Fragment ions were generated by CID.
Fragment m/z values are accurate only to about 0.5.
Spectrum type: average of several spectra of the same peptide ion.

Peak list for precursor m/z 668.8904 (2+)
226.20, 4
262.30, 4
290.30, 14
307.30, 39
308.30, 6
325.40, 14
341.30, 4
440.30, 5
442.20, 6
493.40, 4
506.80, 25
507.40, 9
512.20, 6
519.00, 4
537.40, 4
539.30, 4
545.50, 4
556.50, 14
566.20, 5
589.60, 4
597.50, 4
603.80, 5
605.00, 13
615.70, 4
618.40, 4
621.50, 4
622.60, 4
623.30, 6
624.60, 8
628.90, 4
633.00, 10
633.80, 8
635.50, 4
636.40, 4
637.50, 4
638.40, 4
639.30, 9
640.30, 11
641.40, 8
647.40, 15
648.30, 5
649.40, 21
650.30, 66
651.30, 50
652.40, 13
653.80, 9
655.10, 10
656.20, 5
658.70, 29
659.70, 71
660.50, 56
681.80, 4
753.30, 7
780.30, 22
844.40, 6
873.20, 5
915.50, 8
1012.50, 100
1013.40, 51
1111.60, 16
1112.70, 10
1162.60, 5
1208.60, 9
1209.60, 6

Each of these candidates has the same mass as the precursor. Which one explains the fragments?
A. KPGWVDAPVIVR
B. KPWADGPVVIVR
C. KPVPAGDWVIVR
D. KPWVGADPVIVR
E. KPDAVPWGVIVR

KPVPAGDWVIVR, listed as C. Totals of matched b and y ions: 6 for A, 8 for B, 12 for C, 7 for D and 7 for E.

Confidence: very high, 99%
Interpreted peaks: 1012.50 y9+ | 659.70 parent-H2O++ | 1013.40 y9+ iso1 | 307.30 b3-H2O+ | 506.80 y9++ | 1111.60 y10+ | 647.40 b7-H2O+ | 325.40 b3+ | 556.50 y10++ | 605.00 y11++ | 1112.70 y10+ iso1 | 1208.60 y11+ | 915.50 y8+ | 844.40 y7+ | 1209.60 y11+ iso1 | 1162.60 b11+ | 226.20 b2+ | 493.40 b5+